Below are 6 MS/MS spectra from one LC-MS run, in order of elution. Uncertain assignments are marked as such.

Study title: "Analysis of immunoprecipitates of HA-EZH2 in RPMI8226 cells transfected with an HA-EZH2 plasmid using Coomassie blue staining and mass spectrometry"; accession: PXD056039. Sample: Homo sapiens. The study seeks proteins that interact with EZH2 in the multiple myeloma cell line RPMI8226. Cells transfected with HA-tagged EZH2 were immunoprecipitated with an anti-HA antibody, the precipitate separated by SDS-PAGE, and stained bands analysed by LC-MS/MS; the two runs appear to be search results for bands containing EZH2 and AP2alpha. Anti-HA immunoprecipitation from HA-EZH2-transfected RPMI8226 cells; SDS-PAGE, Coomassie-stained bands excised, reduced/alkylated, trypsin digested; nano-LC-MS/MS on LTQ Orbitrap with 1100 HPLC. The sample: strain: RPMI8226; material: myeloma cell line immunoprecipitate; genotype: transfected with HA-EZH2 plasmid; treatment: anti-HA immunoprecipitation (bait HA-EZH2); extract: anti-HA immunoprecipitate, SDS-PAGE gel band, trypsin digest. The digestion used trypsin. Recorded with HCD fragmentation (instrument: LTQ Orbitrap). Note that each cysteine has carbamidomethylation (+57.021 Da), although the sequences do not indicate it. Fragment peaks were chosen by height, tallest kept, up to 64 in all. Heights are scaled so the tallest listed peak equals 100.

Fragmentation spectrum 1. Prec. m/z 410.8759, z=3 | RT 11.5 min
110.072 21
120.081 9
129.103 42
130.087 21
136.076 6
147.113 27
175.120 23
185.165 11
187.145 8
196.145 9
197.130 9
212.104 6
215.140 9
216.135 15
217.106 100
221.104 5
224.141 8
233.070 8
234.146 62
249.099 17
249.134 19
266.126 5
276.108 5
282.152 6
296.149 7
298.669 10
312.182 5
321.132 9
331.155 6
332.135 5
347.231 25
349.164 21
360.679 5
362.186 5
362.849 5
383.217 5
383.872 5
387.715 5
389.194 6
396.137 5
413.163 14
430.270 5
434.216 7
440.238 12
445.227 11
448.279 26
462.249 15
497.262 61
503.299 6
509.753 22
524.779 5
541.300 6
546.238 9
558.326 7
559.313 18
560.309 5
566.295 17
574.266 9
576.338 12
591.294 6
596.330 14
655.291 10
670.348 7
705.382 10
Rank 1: unknown

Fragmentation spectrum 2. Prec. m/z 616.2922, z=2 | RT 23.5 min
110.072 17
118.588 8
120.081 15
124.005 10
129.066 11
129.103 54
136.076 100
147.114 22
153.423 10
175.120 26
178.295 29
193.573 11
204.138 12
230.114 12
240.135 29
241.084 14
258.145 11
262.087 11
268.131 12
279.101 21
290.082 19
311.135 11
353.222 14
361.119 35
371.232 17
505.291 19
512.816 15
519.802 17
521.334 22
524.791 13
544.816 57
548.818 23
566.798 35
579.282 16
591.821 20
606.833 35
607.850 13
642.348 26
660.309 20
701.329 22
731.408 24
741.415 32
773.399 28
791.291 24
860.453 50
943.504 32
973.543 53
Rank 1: no reliable match

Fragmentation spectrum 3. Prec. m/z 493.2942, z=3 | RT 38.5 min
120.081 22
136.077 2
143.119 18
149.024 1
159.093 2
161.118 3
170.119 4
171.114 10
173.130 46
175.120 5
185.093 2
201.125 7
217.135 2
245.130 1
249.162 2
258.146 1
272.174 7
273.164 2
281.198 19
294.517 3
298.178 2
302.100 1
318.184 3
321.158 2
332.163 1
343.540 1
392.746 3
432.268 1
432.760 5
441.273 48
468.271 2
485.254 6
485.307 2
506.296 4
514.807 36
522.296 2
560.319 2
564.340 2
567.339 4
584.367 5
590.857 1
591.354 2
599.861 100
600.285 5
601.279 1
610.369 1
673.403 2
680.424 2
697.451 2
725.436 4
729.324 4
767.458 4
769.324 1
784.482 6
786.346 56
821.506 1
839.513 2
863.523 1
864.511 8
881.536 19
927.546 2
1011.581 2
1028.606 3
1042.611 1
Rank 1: no peptide assigned

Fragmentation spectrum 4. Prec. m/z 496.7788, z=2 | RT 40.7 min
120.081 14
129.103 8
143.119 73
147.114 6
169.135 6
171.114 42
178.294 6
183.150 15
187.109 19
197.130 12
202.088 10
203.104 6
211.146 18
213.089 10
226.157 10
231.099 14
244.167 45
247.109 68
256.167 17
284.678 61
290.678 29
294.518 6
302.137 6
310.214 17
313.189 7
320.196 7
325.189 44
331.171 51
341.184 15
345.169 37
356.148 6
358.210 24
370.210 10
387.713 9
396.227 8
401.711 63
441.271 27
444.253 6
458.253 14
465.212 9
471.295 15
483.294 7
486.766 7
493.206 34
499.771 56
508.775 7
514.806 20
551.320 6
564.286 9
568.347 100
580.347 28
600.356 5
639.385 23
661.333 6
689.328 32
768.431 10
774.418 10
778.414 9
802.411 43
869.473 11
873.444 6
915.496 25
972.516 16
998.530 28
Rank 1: not identified

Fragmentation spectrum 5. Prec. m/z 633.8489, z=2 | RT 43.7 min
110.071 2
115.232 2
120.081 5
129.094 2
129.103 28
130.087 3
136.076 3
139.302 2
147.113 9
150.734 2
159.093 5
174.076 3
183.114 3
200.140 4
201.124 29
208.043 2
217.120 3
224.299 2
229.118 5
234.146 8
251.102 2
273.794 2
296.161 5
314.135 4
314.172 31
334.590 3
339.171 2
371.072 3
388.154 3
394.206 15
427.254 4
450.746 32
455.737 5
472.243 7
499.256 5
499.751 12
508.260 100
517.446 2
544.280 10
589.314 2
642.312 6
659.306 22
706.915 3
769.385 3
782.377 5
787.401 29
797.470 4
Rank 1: unknown

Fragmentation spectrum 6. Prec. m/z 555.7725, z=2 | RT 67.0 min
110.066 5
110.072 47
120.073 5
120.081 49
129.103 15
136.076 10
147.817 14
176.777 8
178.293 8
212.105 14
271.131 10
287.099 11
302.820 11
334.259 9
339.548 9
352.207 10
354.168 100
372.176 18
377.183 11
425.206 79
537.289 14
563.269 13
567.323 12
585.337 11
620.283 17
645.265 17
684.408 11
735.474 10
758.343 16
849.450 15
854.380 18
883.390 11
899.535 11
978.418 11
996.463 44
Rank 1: unknown